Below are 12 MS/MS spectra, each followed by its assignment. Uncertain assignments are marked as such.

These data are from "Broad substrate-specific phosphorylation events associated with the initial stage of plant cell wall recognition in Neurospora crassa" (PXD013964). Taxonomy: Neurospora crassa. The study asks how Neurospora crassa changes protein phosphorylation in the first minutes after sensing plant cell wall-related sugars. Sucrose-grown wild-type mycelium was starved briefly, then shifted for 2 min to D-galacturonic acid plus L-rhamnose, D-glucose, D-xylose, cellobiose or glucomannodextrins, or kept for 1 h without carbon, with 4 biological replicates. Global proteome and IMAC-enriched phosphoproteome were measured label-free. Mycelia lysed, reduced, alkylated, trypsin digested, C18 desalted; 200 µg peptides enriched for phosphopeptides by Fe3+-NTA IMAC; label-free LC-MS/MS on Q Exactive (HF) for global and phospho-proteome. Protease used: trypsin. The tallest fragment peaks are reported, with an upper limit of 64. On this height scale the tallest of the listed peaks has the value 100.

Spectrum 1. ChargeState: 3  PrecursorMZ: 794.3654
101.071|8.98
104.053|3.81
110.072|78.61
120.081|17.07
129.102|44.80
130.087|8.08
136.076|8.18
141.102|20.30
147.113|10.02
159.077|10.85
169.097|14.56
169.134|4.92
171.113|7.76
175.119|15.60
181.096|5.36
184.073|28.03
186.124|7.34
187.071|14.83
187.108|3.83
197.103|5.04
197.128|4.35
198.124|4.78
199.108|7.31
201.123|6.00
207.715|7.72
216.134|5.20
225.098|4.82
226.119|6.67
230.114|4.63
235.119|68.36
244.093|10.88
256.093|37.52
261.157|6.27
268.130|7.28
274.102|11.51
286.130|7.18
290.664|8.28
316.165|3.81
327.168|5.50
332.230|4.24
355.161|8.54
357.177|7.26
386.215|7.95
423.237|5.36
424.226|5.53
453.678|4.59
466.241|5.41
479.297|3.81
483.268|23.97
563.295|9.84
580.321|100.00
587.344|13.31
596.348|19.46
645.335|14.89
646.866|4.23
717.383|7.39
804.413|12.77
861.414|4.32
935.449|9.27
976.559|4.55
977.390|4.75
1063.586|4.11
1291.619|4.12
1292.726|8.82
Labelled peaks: 101.071 (immonium Q), 104.053 (immonium M), 110.072 (immonium H), 120.081 (immonium F), 175.119 (y1), 197.103 (int(SH-CO)), 225.098 (int(SH)), 230.114 (int(TQ)), 235.119 (b2), 244.093 (int(QD)), 290.664 (y5^2), 357.177 (int(IQD)), 386.215 (y3), 453.678 (b7^2), 466.241 (y4-NH3), 483.268 (y4), 563.295 (y5-NH3), 580.321 (y5), 717.383 (y6), 804.413 (y7), 935.449 (y8), 977.390 (b8), 1291.619 (y11)
Interpretation: HPS(+79.97)FTQQAIQDLMSHPPPNR (leaning, 65%) or HPSFT(+79.97)QQAIQDLMSHPPPNR (doubtful, 35%)
Measured neutral mass: 2380.074 Da

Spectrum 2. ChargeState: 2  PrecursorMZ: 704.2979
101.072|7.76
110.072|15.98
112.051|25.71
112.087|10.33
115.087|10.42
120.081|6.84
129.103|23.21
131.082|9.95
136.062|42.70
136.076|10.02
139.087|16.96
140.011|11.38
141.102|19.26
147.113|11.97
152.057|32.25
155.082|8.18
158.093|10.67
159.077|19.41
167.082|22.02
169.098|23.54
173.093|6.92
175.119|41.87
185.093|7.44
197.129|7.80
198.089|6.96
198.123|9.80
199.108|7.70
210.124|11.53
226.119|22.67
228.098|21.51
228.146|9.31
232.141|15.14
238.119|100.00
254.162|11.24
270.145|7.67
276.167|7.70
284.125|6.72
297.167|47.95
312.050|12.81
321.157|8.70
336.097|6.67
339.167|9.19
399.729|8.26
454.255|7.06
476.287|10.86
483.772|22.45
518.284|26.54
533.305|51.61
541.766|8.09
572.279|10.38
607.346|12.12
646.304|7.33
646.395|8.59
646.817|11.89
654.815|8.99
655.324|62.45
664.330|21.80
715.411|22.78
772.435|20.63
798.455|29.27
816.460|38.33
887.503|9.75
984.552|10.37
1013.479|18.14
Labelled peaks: 112.087 (immonium R-NH3), 131.082 (a2), 158.093 (y1-NH3), 159.077 (b2), 175.119 (y1), 228.098 (b3-H3PO4), 270.145 (int(PAT)), 276.167 (y2), 336.097 (int(AS(+79.97)P)), 476.287 (y4), 533.305 (y5), 541.766 (y10^2), 646.395 (y6), 715.411 (y7-H3PO4), 816.460 (y8-H3PO4), 887.503 (y9-H3PO4), 984.552 (y10-H3PO4)
Interpretation: SAS(+79.97)PATS(+79.97)IGSLTR (fairly confident, 95%)
Cleavages seen: 7 of 12; Measured neutral mass: 1406.581 Da; Residues the ladder does not order: S1-A2, P4-S7, S10-L11

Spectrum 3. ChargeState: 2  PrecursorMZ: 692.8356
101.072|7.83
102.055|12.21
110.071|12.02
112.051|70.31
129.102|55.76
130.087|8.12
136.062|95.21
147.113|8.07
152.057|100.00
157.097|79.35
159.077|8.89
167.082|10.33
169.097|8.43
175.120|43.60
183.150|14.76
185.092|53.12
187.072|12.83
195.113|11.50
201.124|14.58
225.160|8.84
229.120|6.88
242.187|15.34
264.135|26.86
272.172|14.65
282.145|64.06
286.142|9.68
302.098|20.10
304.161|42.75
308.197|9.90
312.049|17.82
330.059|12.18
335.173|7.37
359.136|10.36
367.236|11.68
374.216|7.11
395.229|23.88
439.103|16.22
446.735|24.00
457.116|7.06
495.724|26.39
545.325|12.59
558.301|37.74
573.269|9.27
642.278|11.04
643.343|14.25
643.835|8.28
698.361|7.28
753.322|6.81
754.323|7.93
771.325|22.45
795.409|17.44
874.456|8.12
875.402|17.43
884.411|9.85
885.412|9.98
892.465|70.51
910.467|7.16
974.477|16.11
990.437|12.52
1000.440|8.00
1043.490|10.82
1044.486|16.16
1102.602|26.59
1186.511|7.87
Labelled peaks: 101.072 (immonium Q), 157.097 (a2), 167.082 (b2-H2O), 175.120 (y1), 185.092 (b2), 264.135 (b3-H2O), 282.145 (b3), 308.197 (int(PPL)), 367.236 (a4), 374.216 (y3), 395.229 (b4), 446.735 (y9-H3PO4^2), 495.724 (y9^2), 558.301 (y5), 698.361 (y7-H3PO4), 795.409 (y8-H3PO4), 892.465 (y9-H3PO4), 990.437 (y9), 1102.602 (y11-H3PO4)
Interpretation: SPPLPPAS(+79.97)PSAQR (confident, 99%)
Cleavages seen: 6 of 12; Measured neutral mass: 1383.657 Da; Residues the ladder does not order: S1-P2, P5-S8, P9-S10, A11-Q12

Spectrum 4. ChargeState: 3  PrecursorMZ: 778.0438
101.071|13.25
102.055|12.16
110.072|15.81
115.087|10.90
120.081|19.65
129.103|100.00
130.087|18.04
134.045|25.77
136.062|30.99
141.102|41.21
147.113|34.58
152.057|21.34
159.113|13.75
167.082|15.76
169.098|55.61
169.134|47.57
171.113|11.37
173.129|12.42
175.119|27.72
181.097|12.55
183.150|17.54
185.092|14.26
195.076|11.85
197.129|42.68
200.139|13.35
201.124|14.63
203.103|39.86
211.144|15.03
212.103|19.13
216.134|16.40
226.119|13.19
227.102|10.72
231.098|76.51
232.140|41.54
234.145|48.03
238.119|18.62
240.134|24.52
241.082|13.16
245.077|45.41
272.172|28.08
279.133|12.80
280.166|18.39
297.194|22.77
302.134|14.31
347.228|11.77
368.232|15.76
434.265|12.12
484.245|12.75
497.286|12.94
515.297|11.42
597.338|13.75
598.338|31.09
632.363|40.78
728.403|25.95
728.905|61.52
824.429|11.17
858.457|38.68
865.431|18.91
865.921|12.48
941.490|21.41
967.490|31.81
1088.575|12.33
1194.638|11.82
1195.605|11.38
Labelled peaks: 101.071 (immonium Q), 102.055 (immonium E), 129.103 (y1-H2O), 130.087 (y1-NH3), 147.113 (y1), 203.103 (a2), 231.098 (b2), 302.134 (b3), 347.228 (y3), 434.265 (y4), 967.490 (y19^2)
Interpretation: TEAPVLSASQSKSSLT(+79.97)SGSSSIK (doubtful, 30%) or TEAPVLSASQSKSSLTS(+79.97)GSSSIK (doubtful, 20%) or TEAPVLSASQSKSS(+79.97)LTSGSSSIK (doubtful, 20%) or TEAPVLSASQSKS(+79.97)SLTSGSSSIK (doubtful, 10%)
Measured neutral mass: 2331.110 Da

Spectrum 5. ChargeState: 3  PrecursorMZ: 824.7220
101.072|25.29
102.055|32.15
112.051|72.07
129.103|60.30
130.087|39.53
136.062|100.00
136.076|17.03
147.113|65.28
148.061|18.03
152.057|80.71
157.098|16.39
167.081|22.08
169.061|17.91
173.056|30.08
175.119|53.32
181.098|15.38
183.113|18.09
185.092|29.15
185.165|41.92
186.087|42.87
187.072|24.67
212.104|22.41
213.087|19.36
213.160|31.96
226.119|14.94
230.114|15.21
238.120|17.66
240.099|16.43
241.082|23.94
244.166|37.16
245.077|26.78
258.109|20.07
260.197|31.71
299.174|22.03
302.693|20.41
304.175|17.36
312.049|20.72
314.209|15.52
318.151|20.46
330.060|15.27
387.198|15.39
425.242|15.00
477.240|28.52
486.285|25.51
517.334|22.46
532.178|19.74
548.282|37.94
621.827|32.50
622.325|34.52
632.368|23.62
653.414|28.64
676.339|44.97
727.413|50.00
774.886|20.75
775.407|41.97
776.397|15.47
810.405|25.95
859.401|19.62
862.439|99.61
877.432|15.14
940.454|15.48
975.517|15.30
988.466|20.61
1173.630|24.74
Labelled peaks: 101.072 (immonium Q), 169.061 (b2-NH3), 175.119 (y1), 186.087 (b2), 212.104 (int(ASA-H2O)), 230.114 (int(ASA)), 299.174 (b3), 477.240 (y4), 548.282 (y5), 621.827 (y12-H3PO4^2), 622.325 (y12-H3PO4^2 isotope), 676.339 (y6), 775.407 (y7), 862.439 (y8), 975.517 (y9), 1173.630 (y11)
Interpretation: GQLM(+15.99)ASAATTPSS(+79.97)PTISVQASTNR (leaning, 70%) or GQLM(+15.99)ASAATT(+79.97)PSSPTISVQASTNR (doubtful, 5%) or GQLM(+15.99)ASAATTPS(+79.97)SPTISVQASTNR (doubtful, 5%)
Measured neutral mass: 2471.144 Da

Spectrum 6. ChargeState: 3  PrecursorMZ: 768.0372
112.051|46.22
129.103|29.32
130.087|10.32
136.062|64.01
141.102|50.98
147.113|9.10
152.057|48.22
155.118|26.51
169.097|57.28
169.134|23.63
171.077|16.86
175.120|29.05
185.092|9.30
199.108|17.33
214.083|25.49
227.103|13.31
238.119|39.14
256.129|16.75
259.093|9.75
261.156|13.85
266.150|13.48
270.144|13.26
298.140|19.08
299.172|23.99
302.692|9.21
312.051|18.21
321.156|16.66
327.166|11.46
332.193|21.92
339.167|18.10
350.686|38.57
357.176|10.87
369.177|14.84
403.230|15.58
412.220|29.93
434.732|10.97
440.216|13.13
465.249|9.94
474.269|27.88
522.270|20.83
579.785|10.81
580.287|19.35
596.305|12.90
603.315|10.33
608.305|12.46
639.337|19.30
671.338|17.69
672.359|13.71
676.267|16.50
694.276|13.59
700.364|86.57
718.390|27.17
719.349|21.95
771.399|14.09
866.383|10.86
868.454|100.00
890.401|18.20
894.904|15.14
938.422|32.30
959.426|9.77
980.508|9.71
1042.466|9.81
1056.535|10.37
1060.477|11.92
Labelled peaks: 129.103 (y1-H2O), 130.087 (y1-NH3), 147.113 (y1), 238.119 (int(PAS-H2O)), 256.129 (int(PAS)), 261.156 (y3), 266.150 (int(PAP)), 270.144 (int(TPA)), 298.140 (int(APE)), 332.193 (y4), 350.686 (y8^2), 357.176 (int(STPA)), 369.177 (int(APEA)), 403.230 (y5), 412.220 (b4-H3PO4), 434.732 (y10^2), 440.216 (int(PEAAA)), 474.269 (y6), 596.305 (b6-H3PO4), 603.315 (y7), 676.267 (b6-H2O), 694.276 (b6), 700.364 (y8), 771.399 (y9), 868.454 (y10), 890.401 (b8), 959.426 (b9-H2O), 980.508 (b10-H3PO4), 1056.535 (y12), 1060.477 (b10-H2O)
Interpretation: KAET(+79.97)PSPVSTPASTPAPEAAAGGK (fairly confident, 85%) or KAETPS(+79.97)PVSTPASTPAPEAAAGGK (doubtful, 10%)
Cleavages seen: 12 of 23; Measured neutral mass: 2301.090 Da; Residues the ladder does not order: K1-S6, P7-V8, S9-A12, S13-T14

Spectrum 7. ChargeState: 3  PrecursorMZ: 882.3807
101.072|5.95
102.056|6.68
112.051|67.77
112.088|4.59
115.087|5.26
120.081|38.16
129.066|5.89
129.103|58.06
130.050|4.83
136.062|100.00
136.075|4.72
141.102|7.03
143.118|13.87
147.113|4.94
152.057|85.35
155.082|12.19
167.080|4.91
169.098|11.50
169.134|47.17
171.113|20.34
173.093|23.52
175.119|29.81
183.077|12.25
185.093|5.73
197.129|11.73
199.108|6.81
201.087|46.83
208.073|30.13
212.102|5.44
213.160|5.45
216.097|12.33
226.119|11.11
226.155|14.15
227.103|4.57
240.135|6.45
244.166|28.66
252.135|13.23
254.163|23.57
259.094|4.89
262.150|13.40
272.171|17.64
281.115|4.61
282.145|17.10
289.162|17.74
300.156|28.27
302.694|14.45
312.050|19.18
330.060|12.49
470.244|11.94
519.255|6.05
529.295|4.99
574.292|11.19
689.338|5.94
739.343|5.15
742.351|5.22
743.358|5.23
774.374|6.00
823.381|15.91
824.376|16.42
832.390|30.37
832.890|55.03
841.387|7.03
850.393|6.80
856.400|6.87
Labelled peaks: 101.072 (immonium Q), 102.056 (a1), 112.088 (immonium R-NH3), 173.093 (a2), 175.119 (y1), 183.077 (b2-H2O), 201.087 (b2), 282.145 (b3-H2O), 300.156 (b3), 470.244 (y4), 742.351 (y7), 856.400 (y8)
Interpretation: EAVLANTQAGSSQT(+79.97)AS(+79.97)LNGTNGTHR (doubtful, 25%) or EAVLANTQAGSS(+79.97)QTAS(+79.97)LNGTNGTHR (doubtful, 10%) or EAVLANTQAGSS(+79.97)QT(+79.97)ASLNGTNGTHR (doubtful, 10%) or EAVLANTQAGS(+79.97)SQTAS(+79.97)LNGTNGTHR (doubtful, 10%)
Measured neutral mass: 2644.120 Da

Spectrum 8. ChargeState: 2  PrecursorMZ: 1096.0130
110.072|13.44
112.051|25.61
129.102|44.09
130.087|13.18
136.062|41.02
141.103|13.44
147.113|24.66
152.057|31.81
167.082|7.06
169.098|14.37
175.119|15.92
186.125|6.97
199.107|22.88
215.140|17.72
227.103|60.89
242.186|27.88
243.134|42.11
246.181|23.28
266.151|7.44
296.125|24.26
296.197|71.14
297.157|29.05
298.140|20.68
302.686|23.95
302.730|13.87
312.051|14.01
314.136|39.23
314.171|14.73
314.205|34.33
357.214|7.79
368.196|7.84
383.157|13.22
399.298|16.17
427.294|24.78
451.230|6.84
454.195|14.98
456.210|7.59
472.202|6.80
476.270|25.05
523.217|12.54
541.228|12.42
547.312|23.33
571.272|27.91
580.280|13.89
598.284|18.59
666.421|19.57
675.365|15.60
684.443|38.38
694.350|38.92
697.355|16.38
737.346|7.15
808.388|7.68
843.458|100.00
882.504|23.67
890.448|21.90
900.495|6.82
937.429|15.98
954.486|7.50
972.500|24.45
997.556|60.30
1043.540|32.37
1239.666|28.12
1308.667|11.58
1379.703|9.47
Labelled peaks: 129.102 (y1-H2O), 130.087 (y1-NH3), 147.113 (y1), 215.140 (a2), 243.134 (b2), 246.181 (y2), 296.125 (int(PES-H2O)), 297.157 (int(PAQ)), 298.140 (int(EAP)), 314.136 (int(PES)), 314.171 (b3), 357.214 (y3-H2O), 368.196 (int(PAQA)), 472.202 (int(PESSA)), 476.270 (y4), 547.312 (y5), 598.284 (int(PAQATE)), 675.365 (y6), 843.458 (y8), 890.448 (y18-H3PO4^2), 954.486 (y9-H2O), 972.500 (y9), 1043.540 (y10), 1239.666 (y12)
Interpretation: LEAPESSAS(+79.97)PVAEPAQATEVK (fairly confident, 95%)
Cleavages seen: 11 of 20; Measured neutral mass: 2190.011 Da; Residues the ladder does not order: L1-E2, P4-S9, P10-V11, P14-A15, T18-E19

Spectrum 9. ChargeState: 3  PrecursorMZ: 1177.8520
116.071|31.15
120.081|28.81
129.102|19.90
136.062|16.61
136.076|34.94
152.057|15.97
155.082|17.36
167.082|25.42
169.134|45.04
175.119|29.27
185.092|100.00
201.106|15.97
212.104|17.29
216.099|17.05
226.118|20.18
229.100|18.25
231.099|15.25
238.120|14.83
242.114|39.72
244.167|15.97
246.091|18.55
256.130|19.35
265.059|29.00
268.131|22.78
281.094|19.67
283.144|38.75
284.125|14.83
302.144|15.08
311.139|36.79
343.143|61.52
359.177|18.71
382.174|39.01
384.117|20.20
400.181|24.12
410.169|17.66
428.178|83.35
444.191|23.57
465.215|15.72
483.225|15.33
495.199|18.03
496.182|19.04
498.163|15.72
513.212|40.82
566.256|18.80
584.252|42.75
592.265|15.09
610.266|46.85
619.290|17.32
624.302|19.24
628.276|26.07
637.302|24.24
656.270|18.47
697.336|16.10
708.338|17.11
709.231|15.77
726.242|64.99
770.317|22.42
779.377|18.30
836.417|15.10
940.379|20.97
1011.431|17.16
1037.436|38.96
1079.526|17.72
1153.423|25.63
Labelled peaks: 116.071 (y1), 120.081 (immonium F), 136.076 (immonium Y), 185.092 (y2-H3PO4), 238.120 (int(TGP-H2O)), 242.114 (int(PSG)), 256.130 (int(TGP)), 265.059 (y2-H2O), 283.144 (a2), 284.125 (int(GEP)), 311.139 (b2), 343.143 (int(PMN)), 382.174 (b3), 384.117 (y3), 400.181 (y4-H3PO4), 428.178 (int(PSGGE)), 444.191 (int(PMNT)), 465.215 (b4-H2O), 483.225 (b4), 498.163 (y4), 566.256 (b5-H2O), 628.276 (y6-H3PO4), 637.302 (b6-H2O), 708.338 (b7-H2O), 709.231 (y6-NH3), 726.242 (y6), 779.377 (b8-H2O), 1079.526 (b11-H2O), 1153.423 (y11)
Interpretation: YFATTAAAQATGPLM(+15.99)GAATEAGNPVPSGGEPMNTS(+79.97)P (fairly confident, 85%)
Cleavages seen: 8 of 35; Measured neutral mass: 3530.534 Da; Residues the ladder does not order: Y1-F2, T5-V25, P26-E30, P31-M32, T34-S35

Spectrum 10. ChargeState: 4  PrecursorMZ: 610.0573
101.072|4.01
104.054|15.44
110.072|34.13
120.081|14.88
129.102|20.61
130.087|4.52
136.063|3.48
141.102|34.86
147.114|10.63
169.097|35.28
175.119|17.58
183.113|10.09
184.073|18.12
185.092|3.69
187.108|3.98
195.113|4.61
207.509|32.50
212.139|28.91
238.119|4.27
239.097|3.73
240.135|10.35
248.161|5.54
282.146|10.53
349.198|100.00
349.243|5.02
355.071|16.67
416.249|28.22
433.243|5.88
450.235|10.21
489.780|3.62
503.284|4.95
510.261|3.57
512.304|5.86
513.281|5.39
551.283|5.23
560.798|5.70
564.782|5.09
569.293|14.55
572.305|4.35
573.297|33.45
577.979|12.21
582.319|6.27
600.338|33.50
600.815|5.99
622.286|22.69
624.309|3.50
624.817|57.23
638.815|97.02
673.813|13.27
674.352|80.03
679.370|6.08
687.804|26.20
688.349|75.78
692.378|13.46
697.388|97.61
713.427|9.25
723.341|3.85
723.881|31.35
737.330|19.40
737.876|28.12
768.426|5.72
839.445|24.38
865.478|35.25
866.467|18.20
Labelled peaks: 101.072 (a2), 104.054 (immonium M), 129.102 (y1-H2O), 130.087 (y1-NH3), 141.102 (int(PA-CO)), 147.114 (y1), 169.097 (int(PA)), 185.092 (int(PS)), 195.113 (int(PP)), 248.161 (y2), 282.146 (int(PPS)), 349.198 (y7^2), 416.249 (y4), 433.243 (y9^2), 450.235 (int(PAPPS)), 503.284 (y5), 551.283 (int(PPSPAT)), 573.297 (b12-H3PO4^2), 600.338 (y6), 622.286 (b12^2), 638.815 (b13-H3PO4^2), 687.804 (b13^2), 688.349 (b14-H3PO4^2), 697.388 (y7), 768.426 (y8), 865.478 (y9)
Interpretation: AGSRERPS(+79.97)PPAGMVVPAPPSPATK (leaning, 80%) or AGS(+79.97)RERPSPPAGMVVPAPPSPATK (doubtful, 10%)
Measured neutral mass: 2436.200 Da

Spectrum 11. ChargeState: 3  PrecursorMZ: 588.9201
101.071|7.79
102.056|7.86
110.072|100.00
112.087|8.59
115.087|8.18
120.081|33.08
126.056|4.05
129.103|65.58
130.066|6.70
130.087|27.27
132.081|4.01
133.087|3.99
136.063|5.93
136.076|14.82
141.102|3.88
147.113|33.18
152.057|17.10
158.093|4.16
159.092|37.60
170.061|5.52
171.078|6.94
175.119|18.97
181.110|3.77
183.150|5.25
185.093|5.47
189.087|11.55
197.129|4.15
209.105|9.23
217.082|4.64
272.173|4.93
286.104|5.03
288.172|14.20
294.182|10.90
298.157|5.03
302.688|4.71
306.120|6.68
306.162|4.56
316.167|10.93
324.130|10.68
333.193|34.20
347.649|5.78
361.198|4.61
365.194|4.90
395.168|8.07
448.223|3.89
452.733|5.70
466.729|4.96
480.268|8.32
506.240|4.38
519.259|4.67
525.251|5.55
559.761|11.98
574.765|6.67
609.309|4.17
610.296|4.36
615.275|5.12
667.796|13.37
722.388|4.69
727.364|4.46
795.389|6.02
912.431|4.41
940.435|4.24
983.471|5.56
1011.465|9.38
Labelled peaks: 102.056 (immonium E), 110.072 (immonium H), 112.087 (immonium R-NH3), 120.081 (immonium F), 129.103 (y1-H2O), 130.087 (y1-NH3), 147.113 (y1), 159.092 (immonium W), 181.110 (int(AH-CO)), 189.087 (a2), 209.105 (int(AH)), 217.082 (b2), 286.104 (b3-H3PO4), 316.167 (y2-NH3), 324.130 (int(HAD)), 333.193 (y2), 347.649 (b6-H3PO4^2), 395.168 (int(AHAD)), 448.223 (y3), 506.240 (b9-H3PO4^2), 519.259 (y4), 574.765 (b10-H3PO4^2), 667.796 (b12-H3PO4^2), 727.364 (y6), 940.435 (b8-H3PO4), 1011.465 (b9-H3PO4)
Interpretation: SES(+79.97)HDRVFAHADWK (fairly confident, 85%) or S(+79.97)ESHDRVFAHADWK (doubtful, 15%)
Cleavages seen: 6 of 13; Measured neutral mass: 1763.738 Da; Residues the ladder does not order: S1-E2, S3-F8, A9-H10

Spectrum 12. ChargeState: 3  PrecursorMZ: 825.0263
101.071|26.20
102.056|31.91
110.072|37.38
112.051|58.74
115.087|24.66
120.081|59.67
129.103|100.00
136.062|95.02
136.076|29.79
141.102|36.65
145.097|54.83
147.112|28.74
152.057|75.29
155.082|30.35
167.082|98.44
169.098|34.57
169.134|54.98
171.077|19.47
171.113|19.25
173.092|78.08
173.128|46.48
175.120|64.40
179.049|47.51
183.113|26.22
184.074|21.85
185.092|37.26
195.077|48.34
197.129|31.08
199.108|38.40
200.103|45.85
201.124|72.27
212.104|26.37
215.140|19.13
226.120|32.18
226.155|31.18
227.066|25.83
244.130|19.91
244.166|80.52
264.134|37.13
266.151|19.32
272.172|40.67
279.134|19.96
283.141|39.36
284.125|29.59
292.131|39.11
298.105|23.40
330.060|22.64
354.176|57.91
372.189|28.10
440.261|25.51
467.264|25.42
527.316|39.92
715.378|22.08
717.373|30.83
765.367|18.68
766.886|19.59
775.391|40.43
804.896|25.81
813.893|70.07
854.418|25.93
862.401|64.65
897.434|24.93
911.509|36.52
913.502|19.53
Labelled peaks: 102.056 (immonium E), 120.081 (immonium F), 129.103 (y1-H2O), 145.097 (a2), 147.112 (y1), 155.082 (b2-H2O), 173.092 (b2), 200.103 (int(AAG)), 226.120 (b3-H2O), 226.155 (y2-H2O), 244.130 (b3), 244.166 (y2), 266.151 (int(PPA)), 283.141 (b4-H2O), 354.176 (b5-H2O), 372.189 (b5), 467.264 (b6-H2O), 765.367 (y14-H3PO4^2), 813.893 (y15-H3PO4^2)
Interpretation: TAAGALPS(+79.97)PPAES(+79.97)GSEVDRFEPK (tentative, 60%) or TAAGALPS(+79.97)PPAESGS(+79.97)EVDRFEPK (doubtful, 30%)
Measured neutral mass: 2472.057 Da